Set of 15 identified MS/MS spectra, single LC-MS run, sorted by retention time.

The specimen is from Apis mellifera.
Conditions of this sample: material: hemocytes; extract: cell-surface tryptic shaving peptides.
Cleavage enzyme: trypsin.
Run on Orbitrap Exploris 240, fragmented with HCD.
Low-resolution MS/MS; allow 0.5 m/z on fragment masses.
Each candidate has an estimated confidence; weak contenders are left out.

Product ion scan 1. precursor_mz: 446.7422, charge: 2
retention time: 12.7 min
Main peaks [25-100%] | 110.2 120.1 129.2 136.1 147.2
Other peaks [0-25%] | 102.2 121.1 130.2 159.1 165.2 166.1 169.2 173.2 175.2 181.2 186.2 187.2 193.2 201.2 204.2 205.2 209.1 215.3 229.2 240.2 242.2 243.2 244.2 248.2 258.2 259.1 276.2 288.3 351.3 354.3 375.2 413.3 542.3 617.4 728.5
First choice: FQELVEK
Confidence: 98%
Calculated mass: 891.4702 Da; From protein: Importin-5 (LOC724927, A0A7M7L2L1); Precursor neutral mass: 891.470 Da
Labelled peaks:
147.2: y1
375.2: y3
129.2: y1-H2O
248.2: a2
258.2: b2-H2O or y2-H2O
276.2: y2 or b2

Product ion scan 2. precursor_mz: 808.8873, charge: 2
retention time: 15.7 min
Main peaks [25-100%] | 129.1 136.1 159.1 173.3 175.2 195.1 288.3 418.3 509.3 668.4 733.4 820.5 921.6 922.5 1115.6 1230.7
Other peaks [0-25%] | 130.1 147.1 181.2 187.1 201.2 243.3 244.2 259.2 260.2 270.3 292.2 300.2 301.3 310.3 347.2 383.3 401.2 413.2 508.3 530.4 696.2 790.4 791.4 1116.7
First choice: VTWDGHTSSVEAATR
Confidence: 99%
Calculated mass: 1615.7590 Da; From protein: Splicing factor 3A subunit 1 (409883, A0A7M7R684); Precursor neutral mass: 1615.760 Da
Labelled peaks:
175.2: y1
347.2: y3
418.3: y4
733.4: y7
820.5: y8
921.6: y9
1115.6: y11
1230.7: y12
201.2: b2
259.2: y2-NH3
401.2: y4-NH3
173.3: a2
668.4: a6
159.1: immonium W
922.5: y9 13C
1116.7: y11 13C

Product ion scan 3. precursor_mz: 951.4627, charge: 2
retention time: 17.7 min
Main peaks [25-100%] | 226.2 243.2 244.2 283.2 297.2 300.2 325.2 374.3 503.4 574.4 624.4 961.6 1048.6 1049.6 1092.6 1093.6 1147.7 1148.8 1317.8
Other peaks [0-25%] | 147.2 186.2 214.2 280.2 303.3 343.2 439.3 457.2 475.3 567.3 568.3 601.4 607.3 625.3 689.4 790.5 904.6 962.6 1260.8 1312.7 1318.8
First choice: ENVNQGLVSGNTDAEAGVK
Confidence: 99%
Calculated mass: 1900.9126 Da; From protein: Apolipophorins (LOC408961, A0A7M7SQ18); Precursor neutral mass: 1900.911 Da
Labelled peaks:
147.2: y1
303.3: y3
374.3: y4
503.4: y5
574.4: y6
689.4: y7
790.5: y8
904.6: y9
961.6: y10
1048.6: y11
1147.7: y12
1260.8: y13
1317.8: y14
244.2: b2
343.2: b3
457.2: b4
226.2: b2-H2O
325.2: b3-H2O
439.3: b4-H2O
567.3: b5-H2O
624.4: b6-H2O
962.6: y10 13C
1049.6: y11 13C
1148.8: y12 13C
1318.8: y14 13C

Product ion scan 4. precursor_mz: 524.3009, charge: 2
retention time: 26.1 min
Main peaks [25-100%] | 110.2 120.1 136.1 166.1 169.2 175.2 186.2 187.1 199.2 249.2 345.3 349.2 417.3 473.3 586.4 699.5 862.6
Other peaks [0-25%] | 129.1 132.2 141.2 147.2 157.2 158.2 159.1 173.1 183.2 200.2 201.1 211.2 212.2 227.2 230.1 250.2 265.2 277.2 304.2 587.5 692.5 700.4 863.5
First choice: ANYIIQGLR
Confidence: 99%
Calculated mass: 1046.5873 Da; From protein: Aldehyde dehydrogenase, mitochondrial (550687, A0A7M7R7A7); Precursor neutral mass: 1046.587 Da
Labelled peaks:
175.2: y1
345.3: y3
473.3: y4
586.4: y5
699.5: y6
862.6: y7
186.2: b2
349.2: b3
157.2: y1-H2O
169.2: b2-NH3
158.2: a2 or y1-NH3
136.1: immonium Y
587.5: y5 13C
700.4: y6 13C
863.5: y7 13C

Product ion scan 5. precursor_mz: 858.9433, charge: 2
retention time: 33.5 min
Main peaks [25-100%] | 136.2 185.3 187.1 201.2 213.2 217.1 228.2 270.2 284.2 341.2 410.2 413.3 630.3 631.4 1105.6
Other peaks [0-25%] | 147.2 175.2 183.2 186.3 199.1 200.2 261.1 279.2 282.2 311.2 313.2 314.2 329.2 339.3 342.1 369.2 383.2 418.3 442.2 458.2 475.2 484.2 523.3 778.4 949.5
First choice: VIAESIGVGNFPDEAAK
Confidence: 90%
Calculated mass: 1715.8730 Da; From protein: Transcription initiation factor TFIID subunit 6 (409735, A0A7M7MRQ9); Precursor neutral mass: 1715.872 Da
Labelled peaks:
147.2: y1
418.3: y4
630.3: y6
475.2: y9^2
213.2: b2
284.2: b3
413.3: b4
185.3: a2

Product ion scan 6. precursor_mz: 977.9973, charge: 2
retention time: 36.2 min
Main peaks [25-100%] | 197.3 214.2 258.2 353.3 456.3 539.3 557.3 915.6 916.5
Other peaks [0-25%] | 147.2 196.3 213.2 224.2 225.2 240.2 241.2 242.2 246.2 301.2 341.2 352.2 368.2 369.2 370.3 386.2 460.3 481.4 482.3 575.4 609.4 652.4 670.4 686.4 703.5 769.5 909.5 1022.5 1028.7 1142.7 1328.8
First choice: QIQEQWNIPDQDTIVK
Confidence: 99%
Calculated mass: 1953.9796 Da; Precursor neutral mass: 1953.980 Da
Labelled peaks:
147.2: y1
246.2: y2
460.3: y4
575.4: y5
703.5: y6
915.6: y8
1028.7: y9
1142.7: y10
1328.8: y11
242.2: b2
370.3: b3
341.2: y3-H2O
686.4: y6-NH3
224.2: b2-H2O
352.2: b3-H2O
353.3: b3-NH3
481.4: b4-H2O
482.3: b4-NH3
609.4: b5-H2O
909.5: b7-H2O
1022.5: b8-H2O
214.2: a2
916.5: y8 13C

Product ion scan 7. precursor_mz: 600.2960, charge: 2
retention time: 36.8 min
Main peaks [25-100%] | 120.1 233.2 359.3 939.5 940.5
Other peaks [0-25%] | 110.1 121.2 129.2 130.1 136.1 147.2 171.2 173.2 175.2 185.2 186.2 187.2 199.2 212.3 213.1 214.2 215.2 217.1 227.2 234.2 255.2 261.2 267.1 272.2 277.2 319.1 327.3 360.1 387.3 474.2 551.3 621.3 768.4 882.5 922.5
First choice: FIGNFFDSPR
Confidence: 99%
Calculated mass: 1198.5771 Da; From protein: Heat shock protein 75 kDa, mitochondrial (LOC550968, A0A7M7RA97); Precursor neutral mass: 1198.577 Da
Labelled peaks:
175.2: y1
272.2: y2
359.3: y3
474.2: y4
621.3: y5
768.4: y6
882.5: y7
939.5: y8
261.2: b2
255.2: y2-NH3
922.5: y8-NH3
233.2: a2
551.3: a5
360.1: y3 13C
940.5: y8 13C

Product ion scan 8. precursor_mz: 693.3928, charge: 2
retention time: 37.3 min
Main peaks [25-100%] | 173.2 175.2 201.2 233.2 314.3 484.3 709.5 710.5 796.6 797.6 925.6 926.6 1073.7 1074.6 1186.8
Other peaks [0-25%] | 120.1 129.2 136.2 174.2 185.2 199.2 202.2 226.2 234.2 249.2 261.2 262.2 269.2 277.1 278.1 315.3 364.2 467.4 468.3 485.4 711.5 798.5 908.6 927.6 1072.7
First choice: SIIFESPQPVLR
Confidence: 99%
Calculated mass: 1384.7715 Da; From protein: Apolipophorins (LOC408961, A0A7M7SQ18); Precursor neutral mass: 1384.771 Da
Labelled peaks:
175.2: y1
484.3: y4
709.5: y6
796.6: y7
925.6: y8
1072.7: y9
201.2: b2
314.3: b3
467.4: y4-NH3
908.6: y8-NH3
173.2: a2
120.1: immonium F

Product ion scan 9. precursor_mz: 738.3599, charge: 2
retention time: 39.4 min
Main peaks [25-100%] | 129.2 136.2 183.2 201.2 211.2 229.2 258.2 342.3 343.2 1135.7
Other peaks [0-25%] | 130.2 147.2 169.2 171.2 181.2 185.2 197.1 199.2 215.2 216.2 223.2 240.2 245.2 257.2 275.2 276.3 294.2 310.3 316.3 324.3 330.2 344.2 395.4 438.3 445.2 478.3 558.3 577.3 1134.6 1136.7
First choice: MPLPMSELVSDEK
Confidence: 99%
Calculated mass: 1474.7048 Da; From protein: Surfeit locus protein 6 homolog (LOC100577300, A0A7M7G9T4); Precursor neutral mass: 1474.705 Da
Labelled peaks:
147.2: y1
276.3: y2
478.3: y4
577.3: y5
1134.6: y10
229.2: b2
342.3: b3
129.2: y1-H2O
258.2: y2-H2O
211.2: b2-H2O
324.3: b3-H2O
201.2: a2

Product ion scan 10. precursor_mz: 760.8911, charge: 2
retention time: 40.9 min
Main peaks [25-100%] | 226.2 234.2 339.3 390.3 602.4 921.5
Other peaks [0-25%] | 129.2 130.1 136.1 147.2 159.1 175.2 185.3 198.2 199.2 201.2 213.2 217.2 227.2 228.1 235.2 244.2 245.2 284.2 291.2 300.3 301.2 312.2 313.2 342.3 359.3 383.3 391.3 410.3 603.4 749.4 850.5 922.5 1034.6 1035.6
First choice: NFPQIATFPDVGSK
Confidence: 99%
Calculated mass: 1519.7671 Da; From protein: sn-1-specific diacylglycerol lipase ABHD11 (414038, A0A7M7RB55); Precursor neutral mass: 1519.768 Da
Labelled peaks:
147.2: y1
291.2: y3
390.3: y4
602.4: y6
749.4: y7
850.5: y8
921.5: y9
1034.6: y10
359.3: b3
129.2: y1-H2O
217.2: y2-NH3
244.2: b2-H2O
342.3: b3-NH3
234.2: y2 or a2
391.3: y4 13C
603.4: y6 13C
922.5: y9 13C

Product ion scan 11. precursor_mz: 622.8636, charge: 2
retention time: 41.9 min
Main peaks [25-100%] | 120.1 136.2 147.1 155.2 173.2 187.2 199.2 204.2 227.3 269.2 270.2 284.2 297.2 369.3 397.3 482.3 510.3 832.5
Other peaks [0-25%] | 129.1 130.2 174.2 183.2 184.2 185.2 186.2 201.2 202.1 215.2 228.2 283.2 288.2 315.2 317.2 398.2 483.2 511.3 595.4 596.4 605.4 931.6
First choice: GGSIVNISSIIGK
Confidence: 90%
Calculated mass: 1243.7136 Da; From protein: (3R)-3-hydroxyacyl-CoA dehydrogenase (LOC552493, A0A7M7GJY4); Precursor neutral mass: 1243.713 Da
Labelled peaks:
147.1: y1
204.2: y2
317.2: y3
202.1: b3
315.2: b4
129.1: y1-H2O
184.2: b3-H2O
297.2: b4-H2O
510.3: b6-H2O

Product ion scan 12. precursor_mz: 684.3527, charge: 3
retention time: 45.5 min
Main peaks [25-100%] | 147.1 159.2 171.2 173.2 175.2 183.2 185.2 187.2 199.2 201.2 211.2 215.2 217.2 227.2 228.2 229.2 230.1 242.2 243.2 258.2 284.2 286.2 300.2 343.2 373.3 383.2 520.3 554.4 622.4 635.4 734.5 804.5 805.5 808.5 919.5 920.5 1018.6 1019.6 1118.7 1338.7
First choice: ISTAIDLGYVVDSYGNHVK
Confidence: 90%
Calculated mass: 2050.0371 Da; From protein: Hexamerin 70b (Hex70b, Q6J4Q1); Precursor neutral mass: 2050.036 Da
Labelled peaks:
147.1: y1
383.2: y3
554.4: y5
804.5: y7
919.5: y8
1018.6: y9
201.2: b2
373.3: b4
284.2: b3-H2O
173.2: a2
805.5: y7 13C
920.5: y8 13C

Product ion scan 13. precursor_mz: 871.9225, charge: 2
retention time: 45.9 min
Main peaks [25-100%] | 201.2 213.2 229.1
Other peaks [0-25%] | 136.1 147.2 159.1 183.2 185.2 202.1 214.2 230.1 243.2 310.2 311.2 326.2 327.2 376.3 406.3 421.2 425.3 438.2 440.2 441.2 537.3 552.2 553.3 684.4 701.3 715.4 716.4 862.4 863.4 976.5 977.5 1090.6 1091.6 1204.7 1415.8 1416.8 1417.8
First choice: DLVPDLNNFYNQYK
Confidence: 98%
Calculated mass: 1741.8312 Da; From protein: Succinate dehydrogenase [ubiquinone] iron-sulfur subunit, mitochondrial (LOC551169, A0A7M7KYX3); Precursor neutral mass: 1741.830 Da
Labelled peaks:
147.2: y1
438.2: y3
552.2: y4
715.4: y5
862.4: y6
976.5: y7
1090.6: y8
229.1: b2
425.3: b4
421.2: y3-NH3
1416.8: b12-NH3
201.2: a2
310.2: y2 or b3-H2O
136.1: immonium Y
1417.8: b12-NH3 13C

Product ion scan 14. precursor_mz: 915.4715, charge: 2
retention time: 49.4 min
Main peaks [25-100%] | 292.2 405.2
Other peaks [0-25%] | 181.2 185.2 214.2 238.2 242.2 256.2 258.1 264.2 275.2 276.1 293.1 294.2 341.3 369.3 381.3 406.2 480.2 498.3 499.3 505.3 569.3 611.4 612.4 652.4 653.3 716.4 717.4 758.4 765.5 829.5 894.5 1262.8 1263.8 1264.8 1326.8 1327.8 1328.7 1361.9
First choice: YQIVPSALEIFSTSM(ox)K
Confidence: 99%
Calculated mass: 1828.9281 Da; From protein: Hexamerin 70a (Hex70a, A0A8U0WQF3); Precursor neutral mass: 1828.928 Da
Labelled peaks:
294.2: y2
381.3: y3
569.3: y5
716.4: y6
829.5: y7
1326.8: y12
292.2: b2
405.2: b3
275.2: b2-NH3
264.2: a2
406.2: b3 13C
717.4: y6 13C
1327.8: y12 13C

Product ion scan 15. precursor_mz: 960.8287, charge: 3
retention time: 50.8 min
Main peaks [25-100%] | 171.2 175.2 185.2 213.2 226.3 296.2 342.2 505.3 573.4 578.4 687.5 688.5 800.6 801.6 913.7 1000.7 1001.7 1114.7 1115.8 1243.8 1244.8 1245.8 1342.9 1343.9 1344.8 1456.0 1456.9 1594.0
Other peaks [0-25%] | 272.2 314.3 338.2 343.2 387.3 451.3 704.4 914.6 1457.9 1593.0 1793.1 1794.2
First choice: LGTPDEYAQLAEHIVENSLLNGEVIR
Confidence: 99%
Calculated mass: 2879.4665 Da; From protein: 3-hydroxyacyl-CoA dehydrogenase type-2 (725274, A0A7M7G1R7); Precursor neutral mass: 2879.464 Da
Labelled peaks:
175.2: y1
387.3: y3
573.4: y5
687.5: y6
800.6: y7
913.7: y8
1000.7: y9
1114.7: y10
1243.8: y11
1342.9: y12
1456.0: y13
1593.0: y14
1793.1: y16
171.2: b2
272.2: b3
185.2: b4^2
704.4: b13-H2O^2
688.5: y6 13C
801.6: y7 13C
1001.7: y9 13C
1244.8: y11 13C
1343.9: y12 13C
1594.0: y14 13C
1794.2: y16 13C